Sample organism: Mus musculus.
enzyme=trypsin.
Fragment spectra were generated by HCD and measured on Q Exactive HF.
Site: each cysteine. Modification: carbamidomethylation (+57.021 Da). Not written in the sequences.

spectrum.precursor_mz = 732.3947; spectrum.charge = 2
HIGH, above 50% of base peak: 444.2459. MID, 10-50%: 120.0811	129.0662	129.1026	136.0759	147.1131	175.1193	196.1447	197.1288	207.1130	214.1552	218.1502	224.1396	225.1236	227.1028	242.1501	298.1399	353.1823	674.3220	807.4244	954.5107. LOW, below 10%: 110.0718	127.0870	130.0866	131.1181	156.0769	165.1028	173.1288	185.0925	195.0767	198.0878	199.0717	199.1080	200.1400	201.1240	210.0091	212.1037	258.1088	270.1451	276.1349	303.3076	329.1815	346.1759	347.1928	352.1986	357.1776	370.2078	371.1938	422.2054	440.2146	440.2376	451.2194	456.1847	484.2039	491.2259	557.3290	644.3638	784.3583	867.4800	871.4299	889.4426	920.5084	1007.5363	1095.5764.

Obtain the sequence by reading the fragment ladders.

Since the precursor at m/z 732.3947 has charge 2+, its neutral mass is 1462.775 Da.

Take water plus a proton (19.018) as the start and read the y series from the C-terminus:
y1 147.1131: +128.0953 = K
y2 218.1502: +71.0371 = A
y3 347.1928: +129.0426 = E
y4 444.2459: +97.0531 = P
y5 557.3290: +113.0831 = L/I
y6 644.3638: +87.0348 = S
y7 807.4244: +163.0606 = Y
y8 920.5084: +113.0840 = L/I
y9 1007.5363: +87.0279 = S
From the last y ion up to MH+: 456.25 = a stretch that the mass alone does not identify

The b series is read from the N-terminus and starts from a proton (1.007):
b2 242.1501: +241.1428 = a gap that fits L/I + Q (order open)
b3 370.2078: +128.0577 = Q

b 370.2078 plus y 1007.5363 differs from the neutral mass plus two protons by 87.05 = S

Reading, N- to C-terminus: [241.1428 Da]QSSLYSLPEAK (unresolved stretches are given as masses). I and L are not distinguished.

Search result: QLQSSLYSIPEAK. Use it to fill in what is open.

QL weighs 241.143, for the gap of 241.1428.
Its calculated mass is 1462.767 Da, and the precursor gives 1462.775.

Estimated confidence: 99%
Assigned peaks:
  129.10 y1-H2O
  130.09 y1-NH3
  136.08 Y immonium
  147.11 y1
  199.11 internal PE-CO
  200.14 y2-H2O
  201.12 y2-NH3
  214.16 a2
  218.15 y2
  224.14 b2-H2O
  225.12 b2-NH3
  227.10 internal PE
  242.15 b2
  298.14 internal PEA
  329.18 y3-H2O
  347.19 y3
  352.20 b3-H2O
  353.18 b3-NH3
  370.21 b3
  440.21 b4-NH3
  444.25 y4
  451.22 internal SSLY
  557.33 y5
  644.36 y6
  807.42 y7
  889.44 b8-H2O
  920.51 y8
  1007.54 y9